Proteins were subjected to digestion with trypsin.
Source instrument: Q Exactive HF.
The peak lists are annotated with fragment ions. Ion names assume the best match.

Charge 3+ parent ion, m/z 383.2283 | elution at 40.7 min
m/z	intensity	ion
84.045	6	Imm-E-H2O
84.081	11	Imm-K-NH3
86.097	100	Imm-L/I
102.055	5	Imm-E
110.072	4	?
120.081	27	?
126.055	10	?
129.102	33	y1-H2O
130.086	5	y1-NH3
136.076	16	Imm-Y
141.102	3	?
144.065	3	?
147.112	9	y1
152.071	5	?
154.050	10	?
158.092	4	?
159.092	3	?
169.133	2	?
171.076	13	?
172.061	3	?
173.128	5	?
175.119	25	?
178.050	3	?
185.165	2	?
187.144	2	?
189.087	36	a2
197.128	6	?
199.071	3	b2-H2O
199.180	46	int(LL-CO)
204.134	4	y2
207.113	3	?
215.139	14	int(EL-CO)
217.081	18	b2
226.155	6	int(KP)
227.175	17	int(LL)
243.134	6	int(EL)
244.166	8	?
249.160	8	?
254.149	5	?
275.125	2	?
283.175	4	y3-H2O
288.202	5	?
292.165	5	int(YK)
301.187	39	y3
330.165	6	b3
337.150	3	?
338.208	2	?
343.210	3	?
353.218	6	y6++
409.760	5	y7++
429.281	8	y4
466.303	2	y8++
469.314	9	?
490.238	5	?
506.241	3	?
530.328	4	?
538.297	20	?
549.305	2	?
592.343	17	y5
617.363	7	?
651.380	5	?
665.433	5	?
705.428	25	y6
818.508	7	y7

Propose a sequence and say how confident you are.
- SELLLYKPGK (secure)

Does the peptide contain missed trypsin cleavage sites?
None present.

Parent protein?
SHSP domain-containing protein (100120896, A0A7M7H0T4), residues 43 to 52.

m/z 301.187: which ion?
That's y3 at m/z 301.187, in other words the last 3 residues (PGK), charge 1+.

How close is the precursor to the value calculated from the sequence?
m/z calculated: 383.2289. Resulting error: -1.6 ppm.